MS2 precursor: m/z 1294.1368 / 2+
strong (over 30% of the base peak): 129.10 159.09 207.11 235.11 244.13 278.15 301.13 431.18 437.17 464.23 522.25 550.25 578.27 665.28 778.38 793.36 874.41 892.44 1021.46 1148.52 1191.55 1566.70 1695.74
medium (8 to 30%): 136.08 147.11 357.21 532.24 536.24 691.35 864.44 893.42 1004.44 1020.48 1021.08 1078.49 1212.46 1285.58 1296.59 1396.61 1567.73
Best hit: YASDLDKVEGLTFQQNSLNWMK (prob. 98%)
Modified residues: none
Chemical formula: C115H175N29O37S
Error: +6.4 ppm
Backbone bonds with an ion: 15 of 21
Protein match: Angiotensinogen (AGT, P01019)
Species: Homo sapiens
Residues whose order the peaks leave open: Y1-A2, S3-D4, L11-Q14, Q15-N16
Ions assigned:
  147.11 y1
  278.15 y2
  464.23 y3
  578.27 y4
  691.35 y5
  778.38 y6
  1020.48 y8
  235.11 b2
  437.17 b4
  550.25 b5
  665.28 b6
  793.36 b7
  892.44 b8
  1021.46 b9
  1078.49 b10
  129.10 y1-18
  532.24 b5-18
  874.41 b8-18
  1004.44 b9-17
  207.11 a2
  522.25 a5
  244.13 int(DK)
  301.13 int(NW)
  357.21 int(LDK)
  431.18 int(SDLD)
  136.08 imm Y
  159.09 imm W

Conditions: Species of origin: Homo sapiens. Recorded for this sample: clinical group: histologically normal; time: adult; material: ovary; extract: basic reversed-phase peptide fractionation; method: basic reversed-phase fractionation, LTQ Orbitrap Elite; fraction: 21. The experiment used HCD for fragmentation.